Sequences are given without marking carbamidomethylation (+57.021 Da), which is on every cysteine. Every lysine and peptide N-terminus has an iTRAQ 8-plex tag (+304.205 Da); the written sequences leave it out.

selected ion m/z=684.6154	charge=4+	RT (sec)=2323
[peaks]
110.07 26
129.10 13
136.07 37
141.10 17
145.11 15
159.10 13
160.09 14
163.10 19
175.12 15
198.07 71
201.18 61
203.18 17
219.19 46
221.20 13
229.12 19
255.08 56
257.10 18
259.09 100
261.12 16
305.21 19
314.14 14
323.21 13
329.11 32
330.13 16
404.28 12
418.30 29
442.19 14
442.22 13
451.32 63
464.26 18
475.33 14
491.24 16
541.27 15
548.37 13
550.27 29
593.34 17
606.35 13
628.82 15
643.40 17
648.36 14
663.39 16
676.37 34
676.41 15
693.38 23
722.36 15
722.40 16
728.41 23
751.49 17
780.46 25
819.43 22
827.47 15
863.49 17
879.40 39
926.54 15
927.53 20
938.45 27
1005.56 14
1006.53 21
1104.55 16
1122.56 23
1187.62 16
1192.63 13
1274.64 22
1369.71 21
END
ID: IGPAHM[Oxidation]PYSLLLPTSDEGLTFR
ID confidence: 99%
Competing matches: nothing close
PTMs: oxidation on M6; Molecular formula: C117[13C]7H195N30[15N]O36S; Matched intensity: 25%; Order not shown by the fragments: P3-A4, P7-Y8, P13-D16, G18-F21
Peak labels: 175.12 (y1); 593.34 (y5); 722.40 (y6); 1122.56 (y10); 418.30 (b1); 475.33 (b2); 643.40 (b4); 780.46 (b5); 464.26 (b6++); 1187.62 (b8); 1274.64 (b9); 1104.55 (y10-H2O); 1006.53 (b7-H2O); 628.82 (b9-H2O++); 1369.71 (b10-H2O); 110.07 (imm H); 136.07 (imm Y); 305.21 (intact tag)

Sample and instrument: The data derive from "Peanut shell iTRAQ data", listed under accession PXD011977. The biological source of the sample is Arachis hypogaea. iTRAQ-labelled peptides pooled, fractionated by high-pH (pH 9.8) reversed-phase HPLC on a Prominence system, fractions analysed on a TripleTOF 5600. Cleavage enzyme: trypsin. Measured on TripleTOF 5600.